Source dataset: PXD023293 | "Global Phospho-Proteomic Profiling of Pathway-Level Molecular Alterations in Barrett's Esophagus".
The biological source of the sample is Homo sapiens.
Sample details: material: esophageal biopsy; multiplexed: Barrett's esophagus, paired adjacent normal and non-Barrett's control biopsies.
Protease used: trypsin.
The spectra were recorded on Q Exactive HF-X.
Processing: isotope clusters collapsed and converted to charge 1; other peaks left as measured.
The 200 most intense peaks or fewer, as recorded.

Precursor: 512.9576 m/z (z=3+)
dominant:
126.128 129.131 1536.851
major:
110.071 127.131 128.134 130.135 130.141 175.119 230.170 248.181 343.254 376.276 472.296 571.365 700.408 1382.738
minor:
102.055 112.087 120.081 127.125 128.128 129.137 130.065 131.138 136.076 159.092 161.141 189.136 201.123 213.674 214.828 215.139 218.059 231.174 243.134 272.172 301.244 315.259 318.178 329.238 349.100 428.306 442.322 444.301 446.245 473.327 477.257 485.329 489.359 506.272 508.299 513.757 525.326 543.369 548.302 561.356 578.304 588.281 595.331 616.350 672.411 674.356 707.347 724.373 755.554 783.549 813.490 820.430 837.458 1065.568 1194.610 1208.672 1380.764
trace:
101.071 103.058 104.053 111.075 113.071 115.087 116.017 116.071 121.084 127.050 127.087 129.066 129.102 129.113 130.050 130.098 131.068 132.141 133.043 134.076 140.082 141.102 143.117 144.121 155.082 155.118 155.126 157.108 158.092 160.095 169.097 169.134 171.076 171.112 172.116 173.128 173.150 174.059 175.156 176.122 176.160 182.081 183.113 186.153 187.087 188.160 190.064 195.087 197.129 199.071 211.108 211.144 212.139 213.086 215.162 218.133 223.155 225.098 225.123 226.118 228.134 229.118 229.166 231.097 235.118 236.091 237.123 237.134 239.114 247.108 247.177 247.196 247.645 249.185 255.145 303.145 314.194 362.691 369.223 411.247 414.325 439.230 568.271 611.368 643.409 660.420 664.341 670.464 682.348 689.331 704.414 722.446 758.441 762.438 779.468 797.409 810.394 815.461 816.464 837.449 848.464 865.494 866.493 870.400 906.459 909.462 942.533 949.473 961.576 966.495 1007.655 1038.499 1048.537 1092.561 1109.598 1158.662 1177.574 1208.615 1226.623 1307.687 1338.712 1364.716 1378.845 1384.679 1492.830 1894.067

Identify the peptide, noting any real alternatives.
  [+229.1629]-LEVEIETYRR, very high, 99%

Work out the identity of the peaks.
175.12 y(1); 247.65 y(3)^2+; 595.33 y(4); 724.37 y(5); 362.69 y(5)^2+; 837.46 y(6); 966.50 y(7); 1065.57 y(8); 1194.61 y(9); 343.25 b(1); 472.30 b(2); 571.37 b(3); 700.41 b(4); 813.49 b(5); 942.53 b(6); 157.11 y(1)-H2O; 158.09 y(1)-NH3; 314.19 y(2)-NH3; 477.26 y(3)-NH3; 578.30 y(4)-NH3; 707.35 y(5)-NH3; 820.43 y(6)-NH3; 949.47 y(7)-NH3; 1048.54 y(8)-NH3; 1177.57 y(9)-NH3; 315.26 a(1); 444.30 a(2); 543.37 a(3); 672.41 a(4); 1536.85 precursor; 102.06 imm(E); 112.09 imm(R-NH3); 129.11 imm(R); 136.08 imm(Y); 230.17 whole tag; 126.13 reporter ion; 127.13 reporter ion; 127.13 reporter ion; 128.13 reporter ion; 128.13 reporter ion; 129.13 reporter ion; 129.14 reporter ion; 130.14 reporter ion; 130.14 reporter ion; 131.14 reporter ion; 103.06 imm(E) 13C; 132.14 reporter ion 13C; 176.12 y(1) 13C; 231.17 whole tag 13C

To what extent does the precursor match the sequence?
The error is 0.0 ppm relative to the theoretical m/z of 512.9576.

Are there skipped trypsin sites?
Missed after R9; count 1.

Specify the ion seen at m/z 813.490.
m/z 813.490 is due to b(5), that is, the first 5 residues (LEVEI), charge 1+.